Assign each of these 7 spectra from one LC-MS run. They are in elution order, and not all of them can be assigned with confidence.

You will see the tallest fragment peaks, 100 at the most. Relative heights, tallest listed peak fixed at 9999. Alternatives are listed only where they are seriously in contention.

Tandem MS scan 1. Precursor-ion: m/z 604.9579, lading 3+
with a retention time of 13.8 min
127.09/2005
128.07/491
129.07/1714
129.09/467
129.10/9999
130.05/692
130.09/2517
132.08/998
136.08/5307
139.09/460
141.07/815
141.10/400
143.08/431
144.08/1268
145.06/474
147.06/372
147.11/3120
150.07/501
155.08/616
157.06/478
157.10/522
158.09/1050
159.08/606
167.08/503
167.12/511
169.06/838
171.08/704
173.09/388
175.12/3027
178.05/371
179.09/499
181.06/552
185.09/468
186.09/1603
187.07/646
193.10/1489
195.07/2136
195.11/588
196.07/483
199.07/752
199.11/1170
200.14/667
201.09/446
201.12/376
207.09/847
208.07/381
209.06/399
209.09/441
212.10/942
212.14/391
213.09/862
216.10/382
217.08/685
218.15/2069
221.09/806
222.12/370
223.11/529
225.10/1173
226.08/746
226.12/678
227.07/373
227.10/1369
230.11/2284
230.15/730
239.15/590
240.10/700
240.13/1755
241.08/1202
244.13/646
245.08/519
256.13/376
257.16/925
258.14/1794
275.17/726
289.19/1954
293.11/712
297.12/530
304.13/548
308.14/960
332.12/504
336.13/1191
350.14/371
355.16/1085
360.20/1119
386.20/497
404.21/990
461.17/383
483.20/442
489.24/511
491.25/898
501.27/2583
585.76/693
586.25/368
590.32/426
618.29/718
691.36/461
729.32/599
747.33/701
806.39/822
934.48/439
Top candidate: TQQGYEATKDTVSN(deam)AAK (confident, 99%)
Modifications: deamidation on N14; Molecular formula: C75H121N21O31; Explained intensity: 36%; Residues whose order the peaks leave open: T1-Q2, Q3-T8
Assigned peaks: [(129.10, "y1-H2O"), (130.09, "y1-NH3"), (136.08, "imm. Y"), (147.11, "y1"), (200.14, "y2-H2O"), (201.12, "y2-NH3"), (212.10, "b2-H2O"), (213.09, "b2-NH3"), (218.15, "y2"), (230.11, "b2"), (289.19, "y3"), (332.12, "internal-GYE-H2O"), (350.14, "internal-GYE"), (386.20, "y4-H2O"), (404.21, "y4"), (491.25, "y5"), (590.32, "y6"), (691.36, "y7"), (806.39, "y8"), (934.48, "y9")]

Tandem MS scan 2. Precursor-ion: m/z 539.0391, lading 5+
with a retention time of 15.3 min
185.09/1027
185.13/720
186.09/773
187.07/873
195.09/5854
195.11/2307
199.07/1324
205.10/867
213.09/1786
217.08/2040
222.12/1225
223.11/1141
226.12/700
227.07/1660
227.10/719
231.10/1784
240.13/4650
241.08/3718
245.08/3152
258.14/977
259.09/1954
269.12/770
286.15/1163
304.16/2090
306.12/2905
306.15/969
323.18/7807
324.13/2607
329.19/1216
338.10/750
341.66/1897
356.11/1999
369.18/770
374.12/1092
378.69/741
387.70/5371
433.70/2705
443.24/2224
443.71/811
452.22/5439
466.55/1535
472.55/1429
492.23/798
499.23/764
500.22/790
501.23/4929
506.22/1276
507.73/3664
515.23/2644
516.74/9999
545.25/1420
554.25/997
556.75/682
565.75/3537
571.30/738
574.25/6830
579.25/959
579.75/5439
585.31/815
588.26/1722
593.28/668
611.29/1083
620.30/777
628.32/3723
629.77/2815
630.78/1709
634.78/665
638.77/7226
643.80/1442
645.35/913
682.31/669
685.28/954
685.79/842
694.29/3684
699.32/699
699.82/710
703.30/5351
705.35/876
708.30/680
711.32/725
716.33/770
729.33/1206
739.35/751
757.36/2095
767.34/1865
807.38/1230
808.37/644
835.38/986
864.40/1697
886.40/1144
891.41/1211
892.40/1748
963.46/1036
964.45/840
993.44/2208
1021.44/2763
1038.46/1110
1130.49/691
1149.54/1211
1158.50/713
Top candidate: HGEW(ox)RPSYEKEEDEEEGQRER (likely, 70%)
Assigned peaks: [(185.09, "internal-PS"), (186.09, "internal-GQ"), (187.07, "internal-GE"), (195.09, "b2"), (217.08, "internal-ED-CO"), (222.12, "y3-NH3++"), (227.07, "internal-ED-H2O"), (231.10, "internal-EE-CO"), (240.13, "internal-EK-H2O"), (241.08, "internal-EE-H2O"), (245.08, "internal-ED"), (258.14, "internal-EK"), (259.09, "internal-EE"), (286.15, "y2-H2O"), (304.16, "y2"), (306.12, "b3-H2O"), (323.18, "y5++"), (324.13, "b3"), (341.66, "b5++"), (356.11, "internal-EED-H2O"), (374.12, "internal-EED"), (378.69, "y6-H2O++"), (387.70, "y6++"), (433.70, "b7++"), (443.24, "y3-NH3"), (443.71, "y7-NH3++"), (452.22, "y7++"), (472.55, "b11+++"), (500.22, "y19^5"), (506.22, "b8-H2O++"), (507.73, "y8-H2O++"), (515.23, "b8++"), (516.74, "y8++"), (545.25, "internal-GEW(ox)R"), (571.30, "y4-NH3"), (574.25, "y9++"), (579.75, "b9++"), (628.32, "y5-NH3"), (629.77, "y10-H2O++"), (638.77, "y10++"), (643.80, "b10++"), (682.31, "b5"), (694.29, "y11-H2O++"), (699.32, "b11-H2O++"), (699.82, "b11-H2O++ 13C"), (703.30, "y11++"), (757.36, "y6-NH3"), (767.34, "y12++"), (886.40, "y7-NH3"), (1158.50, "b9")]

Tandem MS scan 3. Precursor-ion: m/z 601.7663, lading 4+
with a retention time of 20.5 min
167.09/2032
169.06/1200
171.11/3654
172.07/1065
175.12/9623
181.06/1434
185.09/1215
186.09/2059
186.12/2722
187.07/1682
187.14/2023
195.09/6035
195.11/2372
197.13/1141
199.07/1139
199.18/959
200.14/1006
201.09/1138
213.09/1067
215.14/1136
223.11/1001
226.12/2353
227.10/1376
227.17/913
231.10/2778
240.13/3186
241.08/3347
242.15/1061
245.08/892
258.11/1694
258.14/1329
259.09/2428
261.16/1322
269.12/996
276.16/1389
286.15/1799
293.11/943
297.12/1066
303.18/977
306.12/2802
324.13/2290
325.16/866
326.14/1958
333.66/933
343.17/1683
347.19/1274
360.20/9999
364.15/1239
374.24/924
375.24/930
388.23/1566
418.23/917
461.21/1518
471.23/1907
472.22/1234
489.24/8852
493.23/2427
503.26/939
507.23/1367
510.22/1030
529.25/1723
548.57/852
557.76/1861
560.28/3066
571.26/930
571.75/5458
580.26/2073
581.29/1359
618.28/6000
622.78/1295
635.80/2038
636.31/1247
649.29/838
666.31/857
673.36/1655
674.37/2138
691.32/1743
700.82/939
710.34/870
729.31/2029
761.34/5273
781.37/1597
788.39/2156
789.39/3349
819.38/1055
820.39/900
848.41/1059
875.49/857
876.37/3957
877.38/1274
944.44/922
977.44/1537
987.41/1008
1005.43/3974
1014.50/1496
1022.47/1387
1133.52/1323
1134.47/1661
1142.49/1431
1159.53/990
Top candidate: HGEWRPSYEKEEDE(me)EEGQR (probable, 85%) / HGEWRPSYEKEED(me)EEEGQR (unlikely, 5%)
Localization is not certain.
Modifications: methylation on E14; Molecular formula: C101H146N30O39; Explained intensity: 52%; Residues whose order the peaks leave open: H1-G2, W4-R5, P6-Y8
Assigned peaks under the best match: [(167.09, "a2"), (169.06, "internal-GE-H2O"), (175.12, "y1"), (185.09, "internal-PS"), (186.09, "internal-GQ"), (187.07, "internal-GE"), (195.09, "b2"), (231.10, "internal-EE-CO"), (240.13, "internal-EK-H2O"), (241.08, "internal-EE-H2O"), (245.08, "internal-ED"), (258.14, "internal-EK"), (259.09, "internal-EE"), (286.15, "y2-NH3"), (293.11, "internal-YE"), (303.18, "y2"), (306.12, "b3-H2O"), (324.13, "b3"), (333.66, "b5++"), (343.17, "y3-NH3"), (360.20, "y3"), (471.23, "y4-H2O"), (489.24, "y4"), (507.23, "b8++"), (529.25, "internal-GEWR"), (548.57, "b13+++"), (571.75, "b9++"), (618.28, "y5"), (635.80, "b10++"), (649.29, "b5-NH3"), (666.31, "b5"), (691.32, "b11-H2O++"), (761.34, "y6"), (876.37, "y7"), (987.41, "y8-H2O"), (1142.49, "b9")]

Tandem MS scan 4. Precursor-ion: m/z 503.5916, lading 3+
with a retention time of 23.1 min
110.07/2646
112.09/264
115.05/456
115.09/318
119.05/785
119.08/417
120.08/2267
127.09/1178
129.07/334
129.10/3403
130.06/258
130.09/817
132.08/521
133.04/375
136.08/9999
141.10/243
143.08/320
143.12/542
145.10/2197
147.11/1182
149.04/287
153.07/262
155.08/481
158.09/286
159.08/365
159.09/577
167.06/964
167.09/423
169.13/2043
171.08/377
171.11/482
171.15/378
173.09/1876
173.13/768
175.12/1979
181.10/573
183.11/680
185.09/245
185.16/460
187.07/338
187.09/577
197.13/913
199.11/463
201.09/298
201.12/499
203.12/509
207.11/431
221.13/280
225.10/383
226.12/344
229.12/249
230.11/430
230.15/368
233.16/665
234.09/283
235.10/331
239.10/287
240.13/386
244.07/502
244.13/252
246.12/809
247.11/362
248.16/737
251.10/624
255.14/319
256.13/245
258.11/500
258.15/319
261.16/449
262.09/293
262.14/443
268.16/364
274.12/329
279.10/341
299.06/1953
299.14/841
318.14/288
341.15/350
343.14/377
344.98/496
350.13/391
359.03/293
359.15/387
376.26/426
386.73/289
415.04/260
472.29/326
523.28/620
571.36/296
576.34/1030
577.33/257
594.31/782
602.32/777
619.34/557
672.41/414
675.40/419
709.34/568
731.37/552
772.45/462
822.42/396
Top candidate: no confident match

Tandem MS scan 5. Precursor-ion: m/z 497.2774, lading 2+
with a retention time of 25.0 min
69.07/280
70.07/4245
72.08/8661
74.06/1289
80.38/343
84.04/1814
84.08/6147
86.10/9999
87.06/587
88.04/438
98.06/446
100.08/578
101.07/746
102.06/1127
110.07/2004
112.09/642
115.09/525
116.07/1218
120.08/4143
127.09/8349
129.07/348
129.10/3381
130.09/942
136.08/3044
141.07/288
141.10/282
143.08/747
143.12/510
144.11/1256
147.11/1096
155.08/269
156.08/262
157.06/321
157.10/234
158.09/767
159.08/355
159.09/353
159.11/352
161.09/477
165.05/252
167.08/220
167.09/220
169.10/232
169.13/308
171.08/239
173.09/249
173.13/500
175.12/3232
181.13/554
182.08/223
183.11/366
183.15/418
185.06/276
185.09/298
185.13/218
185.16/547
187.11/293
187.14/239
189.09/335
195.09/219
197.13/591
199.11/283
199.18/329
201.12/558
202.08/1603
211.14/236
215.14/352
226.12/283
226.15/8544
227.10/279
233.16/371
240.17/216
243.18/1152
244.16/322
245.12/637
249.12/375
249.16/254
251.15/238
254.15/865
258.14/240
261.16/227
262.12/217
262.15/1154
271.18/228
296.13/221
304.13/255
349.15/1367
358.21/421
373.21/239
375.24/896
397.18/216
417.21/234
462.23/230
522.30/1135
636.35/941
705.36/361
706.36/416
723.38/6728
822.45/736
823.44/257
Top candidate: K(carb)VSNFLSR (probable, 85%)
Modifications: carbamylation on K1; Molecular formula: C43H72N14O13; Explained intensity: 41%; Residues whose order the peaks leave open: none
Assigned peaks: [(72.08, "imm. V"), (86.10, "imm. L/I"), (87.06, "imm. N"), (112.09, "imm. R-NH3"), (120.08, "imm. F"), (144.11, "a1"), (158.09, "y1-NH3"), (175.12, "y1"), (243.18, "a2"), (245.12, "y2-NH3"), (254.15, "b2-NH3"), (262.15, "y2"), (271.18, "b2"), (349.15, "internal-SNF"), (358.21, "b3"), (375.24, "y3"), (462.23, "internal-SNFL"), (522.30, "y4"), (636.35, "y5"), (705.36, "y6-H2O"), (706.36, "y6-NH3"), (723.38, "y6"), (822.45, "y7")]

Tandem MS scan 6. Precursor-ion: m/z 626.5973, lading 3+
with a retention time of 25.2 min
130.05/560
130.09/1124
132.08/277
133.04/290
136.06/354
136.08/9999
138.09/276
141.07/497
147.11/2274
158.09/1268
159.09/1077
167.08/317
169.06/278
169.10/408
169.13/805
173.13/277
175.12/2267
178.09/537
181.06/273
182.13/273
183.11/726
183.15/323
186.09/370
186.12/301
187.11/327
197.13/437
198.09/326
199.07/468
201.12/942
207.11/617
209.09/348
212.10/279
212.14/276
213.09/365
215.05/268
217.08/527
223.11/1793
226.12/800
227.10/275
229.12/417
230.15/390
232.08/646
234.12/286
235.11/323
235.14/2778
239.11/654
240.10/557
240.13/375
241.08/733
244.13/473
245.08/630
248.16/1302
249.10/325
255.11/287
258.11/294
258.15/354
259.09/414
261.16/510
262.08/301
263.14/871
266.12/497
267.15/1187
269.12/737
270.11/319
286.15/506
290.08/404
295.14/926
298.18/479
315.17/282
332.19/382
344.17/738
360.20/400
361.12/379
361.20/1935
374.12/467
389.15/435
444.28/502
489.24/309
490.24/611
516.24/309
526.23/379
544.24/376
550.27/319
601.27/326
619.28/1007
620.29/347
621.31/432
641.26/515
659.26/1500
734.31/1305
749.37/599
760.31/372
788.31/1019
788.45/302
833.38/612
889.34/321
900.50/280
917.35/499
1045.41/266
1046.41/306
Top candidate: EREEDEEQVDEEWR (confident, 99%)
Modifications: none; Molecular formula: C76H112N22O34; Explained intensity: 27%; Residues whose order the peaks leave open: E1-R2
Assigned peaks: [(158.09, "y1-NH3"), (159.09, "imm. W"), (175.12, "y1"), (269.12, "b2-NH3"), (286.15, "b2"), (344.17, "y2-NH3"), (361.20, "y2"), (374.12, "internal-EED"), (490.24, "y3"), (516.24, "a4"), (526.23, "b4-H2O"), (544.24, "b4"), (601.27, "y4-H2O"), (619.28, "y4"), (641.26, "b5-H2O"), (659.26, "b5"), (734.31, "y5"), (760.31, "a6"), (788.31, "b6"), (833.38, "y6"), (917.35, "b7"), (1045.41, "b8"), (1046.41, "b8 13C")]

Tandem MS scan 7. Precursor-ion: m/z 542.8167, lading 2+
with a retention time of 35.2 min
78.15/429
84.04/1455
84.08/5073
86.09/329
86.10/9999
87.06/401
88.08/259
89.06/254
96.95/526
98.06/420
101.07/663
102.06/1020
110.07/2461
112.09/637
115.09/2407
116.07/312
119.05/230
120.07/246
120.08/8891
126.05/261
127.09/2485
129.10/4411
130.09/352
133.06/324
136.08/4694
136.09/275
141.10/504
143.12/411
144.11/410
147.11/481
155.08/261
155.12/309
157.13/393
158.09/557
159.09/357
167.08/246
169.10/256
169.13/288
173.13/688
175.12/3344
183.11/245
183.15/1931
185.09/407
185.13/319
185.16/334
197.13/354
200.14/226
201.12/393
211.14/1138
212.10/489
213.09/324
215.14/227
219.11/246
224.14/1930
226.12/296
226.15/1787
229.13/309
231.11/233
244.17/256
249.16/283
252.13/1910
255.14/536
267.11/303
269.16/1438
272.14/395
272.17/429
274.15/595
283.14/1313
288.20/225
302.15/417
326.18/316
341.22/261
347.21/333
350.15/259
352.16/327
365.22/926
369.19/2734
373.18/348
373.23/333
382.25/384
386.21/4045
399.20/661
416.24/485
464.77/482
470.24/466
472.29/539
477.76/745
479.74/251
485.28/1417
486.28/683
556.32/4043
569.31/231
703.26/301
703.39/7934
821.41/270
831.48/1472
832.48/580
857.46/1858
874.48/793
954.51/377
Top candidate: LPK(carb)FAVPNR (probable, 90%)
Modifications: carbamylation on K3; Molecular formula: C50H81N15O12; Explained intensity: 50%; Residues whose order the peaks leave open: P7-N8
Assigned peaks: [(86.10, "imm. L/I"), (87.06, "imm. N"), (112.09, "imm. R-NH3"), (120.08, "imm. F"), (158.09, "y1-NH3"), (169.13, "internal-VP-CO"), (175.12, "y1"), (183.15, "a2"), (197.13, "internal-VP"), (211.14, "b2"), (212.10, "internal-PN"), (219.11, "internal-FA"), (269.16, "internal-PK(carb)"), (272.14, "y2-NH3"), (365.22, "b3-NH3"), (369.19, "y3-NH3"), (382.25, "b3"), (386.21, "y3"), (477.76, "y8-NH3++"), (485.28, "y4"), (486.28, "y8++"), (556.32, "y5"), (703.39, "y6"), (857.46, "y7-NH3"), (954.51, "y8-NH3")]

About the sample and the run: The proteins were cleaved with trypsin. Tandem mass spectra were obtained by HCD.